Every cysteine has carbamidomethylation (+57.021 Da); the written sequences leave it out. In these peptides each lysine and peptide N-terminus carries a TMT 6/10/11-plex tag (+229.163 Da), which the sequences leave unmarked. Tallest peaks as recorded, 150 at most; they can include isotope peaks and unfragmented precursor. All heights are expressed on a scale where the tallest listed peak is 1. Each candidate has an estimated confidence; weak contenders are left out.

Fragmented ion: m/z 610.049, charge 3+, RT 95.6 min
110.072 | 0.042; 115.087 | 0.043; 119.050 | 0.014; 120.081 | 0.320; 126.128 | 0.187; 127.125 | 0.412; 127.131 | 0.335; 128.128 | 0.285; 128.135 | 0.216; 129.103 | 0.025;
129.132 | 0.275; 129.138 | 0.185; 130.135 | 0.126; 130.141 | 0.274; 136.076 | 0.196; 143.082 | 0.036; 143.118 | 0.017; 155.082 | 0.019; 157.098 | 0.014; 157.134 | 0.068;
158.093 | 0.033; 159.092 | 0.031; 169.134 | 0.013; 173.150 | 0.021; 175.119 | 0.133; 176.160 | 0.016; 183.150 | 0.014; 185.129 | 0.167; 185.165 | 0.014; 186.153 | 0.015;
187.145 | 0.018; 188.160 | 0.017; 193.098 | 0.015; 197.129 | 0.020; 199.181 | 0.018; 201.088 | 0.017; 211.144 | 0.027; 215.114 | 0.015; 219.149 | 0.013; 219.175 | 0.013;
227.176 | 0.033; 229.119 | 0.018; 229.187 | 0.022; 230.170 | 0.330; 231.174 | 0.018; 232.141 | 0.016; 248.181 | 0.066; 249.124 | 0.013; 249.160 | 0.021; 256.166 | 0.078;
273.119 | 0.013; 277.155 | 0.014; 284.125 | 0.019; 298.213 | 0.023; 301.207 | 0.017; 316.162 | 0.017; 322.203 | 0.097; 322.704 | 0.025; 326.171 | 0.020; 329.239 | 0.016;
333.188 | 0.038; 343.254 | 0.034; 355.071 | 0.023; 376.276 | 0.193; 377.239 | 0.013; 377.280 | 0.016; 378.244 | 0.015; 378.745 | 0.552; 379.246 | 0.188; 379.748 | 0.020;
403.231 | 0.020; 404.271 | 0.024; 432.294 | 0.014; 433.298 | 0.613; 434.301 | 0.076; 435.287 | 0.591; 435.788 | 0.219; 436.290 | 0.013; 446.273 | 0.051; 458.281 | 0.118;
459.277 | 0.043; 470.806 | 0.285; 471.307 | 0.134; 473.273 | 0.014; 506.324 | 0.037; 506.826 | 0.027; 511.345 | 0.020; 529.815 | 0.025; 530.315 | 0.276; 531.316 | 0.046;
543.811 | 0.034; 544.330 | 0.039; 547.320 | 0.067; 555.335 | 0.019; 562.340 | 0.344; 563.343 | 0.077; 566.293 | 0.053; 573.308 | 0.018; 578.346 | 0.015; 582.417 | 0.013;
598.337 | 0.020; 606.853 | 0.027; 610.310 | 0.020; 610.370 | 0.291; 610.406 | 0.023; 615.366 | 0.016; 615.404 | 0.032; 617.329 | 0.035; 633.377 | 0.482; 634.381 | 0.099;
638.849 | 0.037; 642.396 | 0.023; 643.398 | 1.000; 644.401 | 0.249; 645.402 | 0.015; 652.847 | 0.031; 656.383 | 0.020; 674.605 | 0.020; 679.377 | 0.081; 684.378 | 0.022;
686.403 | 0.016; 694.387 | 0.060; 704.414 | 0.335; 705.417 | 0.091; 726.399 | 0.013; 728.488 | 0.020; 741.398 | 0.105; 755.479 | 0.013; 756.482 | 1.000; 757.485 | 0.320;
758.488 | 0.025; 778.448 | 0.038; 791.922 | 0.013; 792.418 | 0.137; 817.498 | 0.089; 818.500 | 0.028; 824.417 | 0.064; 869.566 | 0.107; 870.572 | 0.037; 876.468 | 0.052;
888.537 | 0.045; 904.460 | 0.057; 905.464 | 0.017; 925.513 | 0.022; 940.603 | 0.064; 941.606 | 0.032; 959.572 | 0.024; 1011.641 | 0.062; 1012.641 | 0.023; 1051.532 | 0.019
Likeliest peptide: ASAALILAALAAEGK
ID confidence: 99%
PTMs: only the fixed ones
Molecular formula: C77[13C]8H148N18[15N]2O23
Backbone bonds with an ion: 13 of 14
Protein's organism: Synechococcus elongatus
Fragment assignments:
376.276 → y1
433.298 → y2
562.340 → y3
633.377 → y4
704.414 → y5
817.498 → y6
888.537 → y7
959.572 → y8
301.207 → b1
459.277 → b3
530.315 → b4
643.398 → b5
756.482 → b6
869.566 → b7
940.603 → b8
1011.641 → b9
544.330 → y3-18
615.366 → y4-18
686.403 → y5-18
615.404 → a5
728.488 → a6
115.087 → AA-28 internal
143.082 → AA internal
157.134 → AL-28 internal
185.129 → AL internal
199.181 → LI-28 internal
201.088 → AE internal
227.176 → LI internal
256.166 → AAL internal
298.213 → ALI internal
230.170 → cleaved tag
126.128 → tag reporter
127.125 → tag reporter
127.131 → tag reporter
128.128 → tag reporter
128.135 → tag reporter
129.132 → tag reporter
129.138 → tag reporter
130.135 → tag reporter
130.141 → tag reporter
231.174 → cleaved tag+i
377.280 → y1+i
434.301 → y2+i
531.316 → b4+i
563.343 → y3+i
634.381 → y4+i
644.401 → b5+i
645.402 → b5+2i
705.417 → y5+i
757.485 → b6+i
758.488 → b6+2i
818.500 → y6+i
870.572 → b7+i
941.606 → b8+i
1012.641 → b9+i
Apparently also in the isolation window: EVDRPFLM[Oxidation]AVEDVFTITGR, 4+, precursor 610.82. Ions: y1 175.119, y2 232.141, y3 333.188, y4 446.273, b2 458.281, y5 547.320, b3 573.308, y6 694.387

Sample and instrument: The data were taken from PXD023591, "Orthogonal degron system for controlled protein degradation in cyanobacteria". The sample under study is from Synechococcus elongatus PCC 7942 = FACHB-805. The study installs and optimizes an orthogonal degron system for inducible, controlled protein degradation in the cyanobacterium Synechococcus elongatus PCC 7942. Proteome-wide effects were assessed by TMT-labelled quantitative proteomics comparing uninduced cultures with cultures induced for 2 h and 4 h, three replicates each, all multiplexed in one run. Recorded for this sample: strain: PCC 7942; method: TMT labelling, nanoLC-MS/MS Q Exactive HF-X, HCD DDA; mixed conditions: uninduced, 2 h induced, 4 h induced degron system (3 replicates each). Proteolytic enzyme: trypsin.